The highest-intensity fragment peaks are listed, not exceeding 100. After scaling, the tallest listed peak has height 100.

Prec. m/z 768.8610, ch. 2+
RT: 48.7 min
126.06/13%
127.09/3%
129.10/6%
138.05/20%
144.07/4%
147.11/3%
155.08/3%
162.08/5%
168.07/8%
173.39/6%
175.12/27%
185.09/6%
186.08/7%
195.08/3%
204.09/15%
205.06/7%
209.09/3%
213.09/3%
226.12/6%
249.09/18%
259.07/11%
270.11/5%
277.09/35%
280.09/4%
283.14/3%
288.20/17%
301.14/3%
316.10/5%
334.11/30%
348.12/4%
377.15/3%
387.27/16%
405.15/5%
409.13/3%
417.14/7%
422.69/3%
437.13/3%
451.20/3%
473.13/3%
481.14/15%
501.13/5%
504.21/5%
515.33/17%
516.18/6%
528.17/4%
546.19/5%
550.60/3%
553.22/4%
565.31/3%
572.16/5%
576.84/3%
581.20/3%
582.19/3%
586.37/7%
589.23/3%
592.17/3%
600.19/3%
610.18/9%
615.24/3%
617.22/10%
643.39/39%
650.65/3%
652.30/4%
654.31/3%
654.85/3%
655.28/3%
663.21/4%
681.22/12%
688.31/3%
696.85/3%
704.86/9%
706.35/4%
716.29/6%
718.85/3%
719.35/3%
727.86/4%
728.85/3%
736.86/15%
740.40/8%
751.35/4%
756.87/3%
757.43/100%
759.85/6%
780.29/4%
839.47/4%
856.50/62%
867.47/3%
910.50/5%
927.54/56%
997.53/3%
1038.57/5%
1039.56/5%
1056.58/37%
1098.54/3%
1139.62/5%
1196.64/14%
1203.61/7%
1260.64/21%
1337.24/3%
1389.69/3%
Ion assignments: 175.12 y1 | 288.20 y2 | 387.27 y3 | 515.33 y4 | 586.37 y5 | 643.39 y6 | 757.43 y7 | 856.50 y8 | 927.54 y9 | 1056.58 y10 | 1203.61 y11 | 1260.64 y12 | 1389.69 y13 | 277.09 b2 | 334.11 b3 | 481.14 b4 | 610.18 b5 | 681.22 b6 | 780.29 b7 | 740.40 y7-NH3 | 839.47 y8-NH3 | 910.50 y9-NH3 | 1038.57 y10-H2O | 1039.56 y10-NH3 | 1139.62 y11-CH4SO | 1196.64 y12-CH4SO | 213.09 b2-CH4SO | 259.07 b2-H2O | 270.11 b3-CH4SO | 316.10 b3-H2O | 417.14 b4-CH4SO | 546.19 b5-CH4SO | 592.17 b5-H2O | 617.22 b6-CH4SO | 663.21 b6-H2O | 716.29 b7-CH4SO | 249.09 a2 | 582.19 a5 | 736.86 p-CH4SO 2+ | 759.85 p-H2O 2+ | 205.06 GM(+15.99) internal | 348.12 M(+15.99)EA internal | 405.15 GM(+15.99)EA internal
Likeliest peptide: M(+15.99)EGM(+15.99)EAVNGAQVIR
Certainty: 0.99
Mods: oxidation on M1 and oxidation on M4
Elemental formula: C61H105N19O23S2
Calculated monoisotopic mass: 1535.7072 Da
Precursor error: +0.2 ppm
Matched intensity: 73%
Observed mass: 1535.707 Da
Residues the ladder does not order: none

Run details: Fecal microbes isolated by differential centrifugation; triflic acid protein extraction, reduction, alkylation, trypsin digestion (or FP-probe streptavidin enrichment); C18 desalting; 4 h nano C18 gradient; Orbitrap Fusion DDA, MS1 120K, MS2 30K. Sample details: organism: human gut microbiota; material: fecal microbes (stool). Digestion enzyme: trypsin. Spectra were acquired by HCD fragmentation; the instrument was Orbitrap Fusion.